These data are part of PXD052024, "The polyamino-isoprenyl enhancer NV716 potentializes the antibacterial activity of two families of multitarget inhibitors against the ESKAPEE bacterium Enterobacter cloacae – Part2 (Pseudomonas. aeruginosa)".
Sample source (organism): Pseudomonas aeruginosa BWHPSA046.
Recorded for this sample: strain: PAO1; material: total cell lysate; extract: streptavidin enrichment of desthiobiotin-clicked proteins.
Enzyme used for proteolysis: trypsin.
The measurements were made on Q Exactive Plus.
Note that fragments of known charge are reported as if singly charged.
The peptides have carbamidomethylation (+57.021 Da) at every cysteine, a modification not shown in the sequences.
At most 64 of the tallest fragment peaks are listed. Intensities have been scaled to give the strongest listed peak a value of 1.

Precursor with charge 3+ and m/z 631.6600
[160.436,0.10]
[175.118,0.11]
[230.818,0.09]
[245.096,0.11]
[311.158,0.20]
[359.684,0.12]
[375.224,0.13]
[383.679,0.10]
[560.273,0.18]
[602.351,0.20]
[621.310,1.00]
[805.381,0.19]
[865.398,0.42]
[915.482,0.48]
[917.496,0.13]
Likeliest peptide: HTK[Carbamyl]PNPM[Oxidation]LGQQGGIVEK (confidence 0.35)
Measured neutral mass: 1891.958 Da
Marked peaks: 621.310 (b5), 915.482 (y9), 865.398 (b7), 602.351 (y6), 311.158 (b5²⁺), 375.224 (y3), 359.684 (b6²⁺), 245.096 (internal PM[Oxidation])